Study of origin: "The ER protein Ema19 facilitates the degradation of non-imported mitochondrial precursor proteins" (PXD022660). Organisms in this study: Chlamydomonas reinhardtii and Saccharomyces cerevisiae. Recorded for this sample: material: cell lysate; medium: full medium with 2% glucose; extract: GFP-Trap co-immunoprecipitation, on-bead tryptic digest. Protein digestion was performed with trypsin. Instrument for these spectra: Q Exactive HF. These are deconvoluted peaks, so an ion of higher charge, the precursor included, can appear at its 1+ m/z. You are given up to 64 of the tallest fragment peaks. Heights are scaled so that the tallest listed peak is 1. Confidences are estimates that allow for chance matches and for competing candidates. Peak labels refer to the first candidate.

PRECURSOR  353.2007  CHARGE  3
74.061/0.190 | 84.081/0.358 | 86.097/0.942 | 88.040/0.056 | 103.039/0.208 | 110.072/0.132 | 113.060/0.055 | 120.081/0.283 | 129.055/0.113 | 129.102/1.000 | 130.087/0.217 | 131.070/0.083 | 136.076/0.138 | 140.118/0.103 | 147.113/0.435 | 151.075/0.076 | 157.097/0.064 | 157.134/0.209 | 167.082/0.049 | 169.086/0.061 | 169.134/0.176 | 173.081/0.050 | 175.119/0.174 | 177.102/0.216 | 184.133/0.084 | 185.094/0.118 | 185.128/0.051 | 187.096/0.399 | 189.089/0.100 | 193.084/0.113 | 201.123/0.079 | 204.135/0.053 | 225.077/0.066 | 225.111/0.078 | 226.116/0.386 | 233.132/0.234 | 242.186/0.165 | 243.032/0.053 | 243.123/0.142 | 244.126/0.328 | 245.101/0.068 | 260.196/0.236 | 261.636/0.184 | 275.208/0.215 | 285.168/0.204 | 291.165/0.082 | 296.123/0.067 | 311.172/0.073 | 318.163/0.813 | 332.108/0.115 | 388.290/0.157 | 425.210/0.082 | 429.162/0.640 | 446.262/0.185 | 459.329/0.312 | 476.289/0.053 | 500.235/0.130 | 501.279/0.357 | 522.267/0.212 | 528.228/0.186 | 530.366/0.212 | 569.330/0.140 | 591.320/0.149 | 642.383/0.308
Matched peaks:
147.113  y1
74.061  y1 2+
275.208  y2
388.290  y3
459.329  y4
530.366  y5
185.094  b2
429.162  b4
528.228  b5
129.102  y1-H2O
130.087  y1-NH3
167.082  b2-H2O
296.123  b3-H2O
157.097  a2
500.235  a5
332.108  int(SED)
84.081  imm K-NH3
86.097  imm L/I
88.040  imm D
First choice: PSEDVAALKK
Reliability: 99%
Other contenders: nothing close
Modifications: none; Error: -1.2 ppm; Bonds covered: 7 of 9; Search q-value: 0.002; From protein: Large ribosomal subunit protein eL6A (RPL6A, Q02326); Protein positions: 11-20; Observed mass: 1056.580 Da; Termini: one end was not made by the enzyme